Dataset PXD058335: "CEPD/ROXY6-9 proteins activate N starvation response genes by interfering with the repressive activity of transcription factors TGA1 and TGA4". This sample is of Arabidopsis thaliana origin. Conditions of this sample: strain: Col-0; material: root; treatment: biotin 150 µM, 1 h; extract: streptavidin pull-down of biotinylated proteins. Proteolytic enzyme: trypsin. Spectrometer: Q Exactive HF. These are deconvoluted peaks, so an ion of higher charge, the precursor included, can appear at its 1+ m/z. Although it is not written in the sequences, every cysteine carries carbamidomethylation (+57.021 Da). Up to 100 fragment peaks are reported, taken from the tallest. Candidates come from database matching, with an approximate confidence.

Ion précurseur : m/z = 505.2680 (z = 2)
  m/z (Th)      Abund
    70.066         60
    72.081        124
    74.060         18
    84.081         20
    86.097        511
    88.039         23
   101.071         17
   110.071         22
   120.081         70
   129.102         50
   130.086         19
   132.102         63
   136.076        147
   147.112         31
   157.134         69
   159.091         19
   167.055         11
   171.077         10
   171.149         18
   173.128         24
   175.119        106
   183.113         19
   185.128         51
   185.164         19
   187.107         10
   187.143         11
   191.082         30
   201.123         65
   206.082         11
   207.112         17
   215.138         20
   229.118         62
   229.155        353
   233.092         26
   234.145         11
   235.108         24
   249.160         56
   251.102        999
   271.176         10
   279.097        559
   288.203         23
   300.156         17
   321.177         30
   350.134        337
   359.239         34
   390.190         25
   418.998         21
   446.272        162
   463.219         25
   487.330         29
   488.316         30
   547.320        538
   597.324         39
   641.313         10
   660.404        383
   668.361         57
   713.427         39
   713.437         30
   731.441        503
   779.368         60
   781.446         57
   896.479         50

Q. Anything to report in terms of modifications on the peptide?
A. None.

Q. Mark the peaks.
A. imm T 74.060, imm L/I 86.097, a1 88.039, imm Y 136.076, int AL-CO 157.134, y1 175.119, int AL 185.128, int LT-CO 187.143, int YA-CO 207.112, int LT 215.138, int YA 235.108, a2 251.102, y2-NH3 271.176, b2 279.097, y2 288.203, b3 350.134, y3 359.239, y4 446.272, b4 463.219, y5 547.320, y6 660.404, y7-H2O 713.427, y7 731.441

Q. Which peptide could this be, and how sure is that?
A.
1. DYALTSALR (99%)

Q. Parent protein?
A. Uncharacterized protein At2g38710 (At2g38710, Q9ZVJ2), residues 70 to 78.

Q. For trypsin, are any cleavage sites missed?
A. The peptide contains none.

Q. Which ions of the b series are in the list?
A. b2, b3 and b4.